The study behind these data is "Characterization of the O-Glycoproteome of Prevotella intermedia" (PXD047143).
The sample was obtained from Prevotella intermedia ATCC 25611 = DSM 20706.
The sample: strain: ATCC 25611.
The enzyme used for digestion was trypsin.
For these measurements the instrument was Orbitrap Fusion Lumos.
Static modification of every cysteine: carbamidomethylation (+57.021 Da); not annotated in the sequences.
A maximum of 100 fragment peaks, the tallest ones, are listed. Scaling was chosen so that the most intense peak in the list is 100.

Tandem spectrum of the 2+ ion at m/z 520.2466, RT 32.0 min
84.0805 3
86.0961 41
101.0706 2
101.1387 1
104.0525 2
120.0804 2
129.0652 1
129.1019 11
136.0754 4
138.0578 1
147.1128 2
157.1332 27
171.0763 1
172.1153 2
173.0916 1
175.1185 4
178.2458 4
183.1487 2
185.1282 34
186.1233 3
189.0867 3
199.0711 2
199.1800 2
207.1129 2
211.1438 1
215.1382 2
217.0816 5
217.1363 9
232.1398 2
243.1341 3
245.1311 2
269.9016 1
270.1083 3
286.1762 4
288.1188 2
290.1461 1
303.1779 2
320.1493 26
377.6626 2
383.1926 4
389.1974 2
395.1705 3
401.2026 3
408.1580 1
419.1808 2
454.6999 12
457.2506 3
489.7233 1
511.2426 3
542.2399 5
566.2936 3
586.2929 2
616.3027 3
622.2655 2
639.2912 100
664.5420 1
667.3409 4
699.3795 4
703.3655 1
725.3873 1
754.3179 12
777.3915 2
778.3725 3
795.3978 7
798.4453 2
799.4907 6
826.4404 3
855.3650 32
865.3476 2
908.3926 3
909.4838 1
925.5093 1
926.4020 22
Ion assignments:
175.12,y(1)+
232.14,y(2)+
395.17,y(3)+
542.24,y(4)+
639.29,y(5)+
320.15,y(5)++
754.32,y(6)+
377.66,y(6)++
855.37,y(7)+
926.40,y(8)+
185.13,b(2)+
286.18,b(3)+
401.20,b(4)+
622.27,y(5)-NH3+
419.18,y(7)-H2O++
908.39,y(8)-H2O+
454.70,y(8)-H2O++
383.19,b(4)-H2O+
157.13,a(2)+
511.24,precursor-H2O++
173.09,AT internal
189.09,TD-CO internal
199.07,TD-H2O internal
217.08,TD internal
270.11,ATD-H2O internal
288.12,ATD internal
408.16,PFM(diox) internal
86.10,immonium L/I
104.05,immonium M
120.08,immonium F
Top hit: IATDPFM(diox)GR (probable, 90%)
Elemental formula: C44H70N12O15S | Mass error: -1.7 ppm | Share of listed intensity explained: 76% | Measured neutral mass: 1038.479 Da